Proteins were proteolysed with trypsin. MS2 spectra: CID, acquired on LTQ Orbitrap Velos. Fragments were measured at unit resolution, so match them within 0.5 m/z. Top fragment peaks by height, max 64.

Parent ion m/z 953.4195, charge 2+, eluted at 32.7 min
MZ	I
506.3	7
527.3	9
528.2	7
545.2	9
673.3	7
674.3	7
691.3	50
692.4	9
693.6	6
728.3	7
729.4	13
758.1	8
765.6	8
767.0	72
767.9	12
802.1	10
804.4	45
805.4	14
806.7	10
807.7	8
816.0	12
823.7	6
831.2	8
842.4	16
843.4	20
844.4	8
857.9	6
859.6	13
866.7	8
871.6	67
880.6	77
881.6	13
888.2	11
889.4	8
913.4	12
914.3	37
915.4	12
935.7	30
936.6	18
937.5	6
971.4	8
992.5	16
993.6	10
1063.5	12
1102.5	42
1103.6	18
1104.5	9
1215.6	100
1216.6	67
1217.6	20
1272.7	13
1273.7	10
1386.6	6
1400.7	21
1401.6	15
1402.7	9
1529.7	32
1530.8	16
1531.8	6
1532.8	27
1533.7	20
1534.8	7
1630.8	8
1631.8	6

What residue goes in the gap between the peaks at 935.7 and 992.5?
The spacing comes out at 56.8. That corresponds to glycine (G), residue mass 57.0.

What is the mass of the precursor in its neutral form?
Applying (m/z − 1.00728) × 2 yields 1904.824 Da.

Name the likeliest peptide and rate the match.
MGGGAPKEDAGMIGQETEQ
Estimated confidence: very strong, 99%

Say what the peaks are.
b13 (1215.6), b18²⁺ (880.6), y14²⁺ (767.0), b13 iso1 (1216.6), y6 (691.3), y7 (804.4), b12 (1102.5), b16 (1529.7), y8 (935.7), y14 (1532.8), b15 (1400.7), b9 (843.4), y14 iso1 (1533.7), y8 iso1 (936.6), b12 iso1 (1103.6), b16 iso1 (1530.8), y9 (992.5), b15 iso1 (1401.6), y7 iso1 (805.4), y17²⁺ (859.6), b14 (1272.7), y10 (1063.5), b17²⁺ (816.0), y18²⁺ (888.2), b14 iso1 (1273.7), y9 iso1 (993.6), y6 iso1 (692.4), b16²⁺ (765.6), b11 (971.4), y14-H2O²⁺ (758.1), b9 iso1 (844.4), b17 (1630.8), y16²⁺ (831.2), y6-NH3 (674.3), y4 (506.3), b8 (728.3), y6-H2O (673.3), b17 iso1 (1631.8)

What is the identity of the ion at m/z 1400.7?
m/z 1400.7, ion b15, the first 15 residues (MGGGAPKEDAGMIGQ), charge 1+.

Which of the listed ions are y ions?
y4, y6, y7, y8, y9, y10, y14, y16, y17 and y18.

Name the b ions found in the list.
b8, b9, b11, b12, b13, b14, b15, b16, b17 and b18.

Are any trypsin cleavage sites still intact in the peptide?
The number of missed sites is 1: after K7.